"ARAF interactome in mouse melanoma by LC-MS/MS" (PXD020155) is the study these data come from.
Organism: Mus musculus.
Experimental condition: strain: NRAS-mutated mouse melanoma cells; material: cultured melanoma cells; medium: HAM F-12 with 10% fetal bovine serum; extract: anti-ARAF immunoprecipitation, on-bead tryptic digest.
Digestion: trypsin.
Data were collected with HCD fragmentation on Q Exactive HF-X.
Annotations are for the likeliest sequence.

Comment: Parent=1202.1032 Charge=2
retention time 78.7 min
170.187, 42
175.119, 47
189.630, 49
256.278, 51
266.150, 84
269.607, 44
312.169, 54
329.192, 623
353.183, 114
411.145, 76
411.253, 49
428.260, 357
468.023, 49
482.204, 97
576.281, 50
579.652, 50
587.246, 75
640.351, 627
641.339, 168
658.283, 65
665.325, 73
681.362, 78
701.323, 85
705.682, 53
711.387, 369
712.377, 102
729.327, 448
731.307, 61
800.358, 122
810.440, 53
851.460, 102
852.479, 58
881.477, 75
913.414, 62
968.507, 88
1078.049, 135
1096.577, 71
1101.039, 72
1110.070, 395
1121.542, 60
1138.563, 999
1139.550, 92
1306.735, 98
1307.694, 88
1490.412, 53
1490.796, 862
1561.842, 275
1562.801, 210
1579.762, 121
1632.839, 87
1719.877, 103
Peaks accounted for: y1 +R at 175.119 | y3 +PG at 329.192 | y4 +V at 428.260 | y6 +PD at 640.351 | y7 +A at 711.387 | y8 +V at 810.440 | y9 +A at 881.477 | y10 +S at 968.507 | y11 +Q at 1096.577 | y13 +PL at 1306.735 | y15 +PS at 1490.796 | y16 +A at 1561.842 | y17 +A at 1632.839 | y18 +S at 1719.877 | y23++ at 1110.070 | b10 at 913.414 | y3-NH3 at 312.169 | y18-H2O++ at 851.460 | y23-H2O++ at 1101.039 | int. APP at 266.150 | int. PPAS at 353.183 | int. PPASM(+15.99)S at 587.246
Likeliest peptide: (+42.01)-AAPPASM(+15.99)SAAPSPLQSAVAPDVPGR (99%)
Theoretical neutral mass: 2402.1900 Da
Error: +0.8 ppm
Bond coverage: 15 of 24
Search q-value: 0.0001
From protein: Uridine-cytidine kinase-like 1 (Uckl1, Q91YL3)
Protein positions: 2-26